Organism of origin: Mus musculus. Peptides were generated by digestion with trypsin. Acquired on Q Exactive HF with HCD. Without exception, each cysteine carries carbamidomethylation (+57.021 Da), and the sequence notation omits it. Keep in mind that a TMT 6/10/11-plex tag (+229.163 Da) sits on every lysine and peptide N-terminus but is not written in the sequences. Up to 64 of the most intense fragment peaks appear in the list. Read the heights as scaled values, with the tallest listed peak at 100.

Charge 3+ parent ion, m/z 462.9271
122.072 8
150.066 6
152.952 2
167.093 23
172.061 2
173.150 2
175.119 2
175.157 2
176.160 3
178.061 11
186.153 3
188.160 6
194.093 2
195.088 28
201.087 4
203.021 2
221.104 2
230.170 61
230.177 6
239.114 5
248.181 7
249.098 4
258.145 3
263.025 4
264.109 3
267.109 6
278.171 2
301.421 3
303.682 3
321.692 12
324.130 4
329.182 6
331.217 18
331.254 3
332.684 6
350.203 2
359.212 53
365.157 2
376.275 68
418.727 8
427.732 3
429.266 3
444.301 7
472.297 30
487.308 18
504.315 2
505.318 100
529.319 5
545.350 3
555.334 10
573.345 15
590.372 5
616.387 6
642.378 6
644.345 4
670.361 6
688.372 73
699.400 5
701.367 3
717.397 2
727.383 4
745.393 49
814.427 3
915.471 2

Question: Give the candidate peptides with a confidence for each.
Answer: ELTDGHEK (prob. 99%)

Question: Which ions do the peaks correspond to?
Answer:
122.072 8 none
150.066 6 none
152.952 2 none
167.093 23 internal GH-CO
172.061 2 none
173.150 2 none
175.119 2 none
175.157 2 none
176.160 3 none
178.061 11 none
186.153 3 none
188.160 6 none
194.093 2 none
195.088 28 internal GH
201.087 4 none
203.021 2 none
221.104 2 none
230.170 61 whole tag
230.177 6 none
239.114 5 internal HE-CO
248.181 7 none
249.098 4 internal HE-H2O
258.145 3 none
263.025 4 none
264.109 3 none
267.109 6 internal HE
278.171 2 none
301.421 3 none
303.682 3 none
321.692 12 y3++
324.130 4 internal GHE
329.182 6 none
331.217 18 a1
331.254 3 none
332.684 6 none
350.203 2 y4++
359.212 53 b1
365.157 2 none
376.275 68 y1
418.727 8 none
427.732 3 none
429.266 3 none
444.301 7 a2
472.297 30 b2
487.308 18 y2-H2O
504.315 2 none
505.318 100 y2
529.319 5 none
545.350 3 a3
555.334 10 b3-H2O
573.345 15 b3
590.372 5 none
616.387 6 none
642.378 6 y3
644.345 4 none
670.361 6 b4-H2O
688.372 73 b4
699.400 5 y4
701.367 3 none
717.397 2 a5
727.383 4 b5-H2O
745.393 49 b5
814.427 3 y5
915.471 2 y6